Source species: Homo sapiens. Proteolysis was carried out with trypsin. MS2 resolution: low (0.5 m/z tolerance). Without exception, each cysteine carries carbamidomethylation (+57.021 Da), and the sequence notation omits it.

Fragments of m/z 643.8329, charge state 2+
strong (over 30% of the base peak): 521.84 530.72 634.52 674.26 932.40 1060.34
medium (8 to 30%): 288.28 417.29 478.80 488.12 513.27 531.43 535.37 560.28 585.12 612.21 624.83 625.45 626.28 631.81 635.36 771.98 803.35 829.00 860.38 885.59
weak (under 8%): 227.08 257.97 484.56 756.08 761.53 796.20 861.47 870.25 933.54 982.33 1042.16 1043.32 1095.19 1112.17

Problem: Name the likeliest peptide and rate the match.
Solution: LLQEENE[Methyl]ELR (probable, 85%) / anything else (outside chance, 15%)

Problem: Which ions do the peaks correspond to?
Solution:
b2	227.08
y2	288.28
y3	417.29
y8-H2O^2+	521.84
y8^2+	530.72
y4	560.28
parent-H2O^2+	634.52
y5	674.26
y6	803.35
b7	870.25
y7	932.40
y7 isotope	933.54
b8-NH3	982.33
y8-NH3	1043.32
y8	1060.34

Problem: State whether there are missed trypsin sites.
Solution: No missed sites.

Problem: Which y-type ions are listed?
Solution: y2, y3, y4, y5, y6, y7 and y8.

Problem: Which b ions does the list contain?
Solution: b2 and b7.

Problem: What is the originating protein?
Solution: Tight junction-associated protein 1 (TJAP1, Q5JTD0), residues 44 to 53.